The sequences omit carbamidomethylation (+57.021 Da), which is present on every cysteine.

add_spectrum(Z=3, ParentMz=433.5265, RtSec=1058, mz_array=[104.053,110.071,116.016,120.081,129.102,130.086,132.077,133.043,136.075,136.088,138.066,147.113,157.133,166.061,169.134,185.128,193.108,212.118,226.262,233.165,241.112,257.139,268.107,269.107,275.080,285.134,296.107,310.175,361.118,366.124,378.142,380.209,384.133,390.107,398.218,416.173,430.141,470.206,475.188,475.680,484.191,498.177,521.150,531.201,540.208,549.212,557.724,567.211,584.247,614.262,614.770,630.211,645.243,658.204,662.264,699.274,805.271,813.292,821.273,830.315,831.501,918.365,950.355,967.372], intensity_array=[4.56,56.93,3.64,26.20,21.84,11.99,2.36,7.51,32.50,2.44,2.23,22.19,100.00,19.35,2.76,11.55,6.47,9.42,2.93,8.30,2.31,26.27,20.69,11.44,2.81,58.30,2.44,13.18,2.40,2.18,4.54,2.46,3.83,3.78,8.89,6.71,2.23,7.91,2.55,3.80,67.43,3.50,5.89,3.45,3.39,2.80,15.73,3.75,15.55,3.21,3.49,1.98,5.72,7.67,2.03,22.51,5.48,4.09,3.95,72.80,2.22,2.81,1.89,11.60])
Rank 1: ALFHMDNCYK 99%
Modifications: only the fixed ones
Chemical formula: C57H83N15O16S2
Calculated mass: 1297.5584 Da
Precursor error: -0.5 ppm
Matched intensity: 83%
Bond coverage: 9 of 9
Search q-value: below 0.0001
Protein match: Xanthine dehydrogenase/oxidase (XDH, P47989)
Position in protein: 882-891
Protein's organism: Homo sapiens
Stretches of unproven order: none
Labelled peaks: immonium M = 104.05 | immonium H = 110.07 | immonium F = 120.08 | y1-18 = 129.10 | y1-17 = 130.09 | immonium C(cam) = 133.04 | immonium Y = 136.08 | y1 = 147.11 | a2 = 157.13 | b2 = 185.13 | internal HM-28 = 241.11 | internal FH-28 = 257.14 | internal HM = 269.11 | internal NC = 275.08 | internal FH = 285.13 | y2 = 310.18 | internal MDN = 361.12 | internal HMD = 384.13 | internal DNC = 390.11 | internal LFH = 398.22 | internal FHM = 416.17 | y3 = 470.21 | y7-18^2+ = 475.19 | y7-17^2+ = 475.68 | y7^2+ = 484.19 | internal HMDN = 498.18 | internal MDNC = 521.15 | internal FHMD = 531.20 | y8-17^2+ = 549.21 | y8^2+ = 557.72 | y4 = 584.25 | y9^2+ = 614.26 | y5 = 699.27 | y6-17 = 813.29 | y6 = 830.32 | y7-17 = 950.36 | y7 = 967.37

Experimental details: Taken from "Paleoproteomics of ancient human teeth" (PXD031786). The sample was sourced from Homo sapiens. Proteolysis was carried out with trypsin. Recorded on Orbitrap Exploris 480.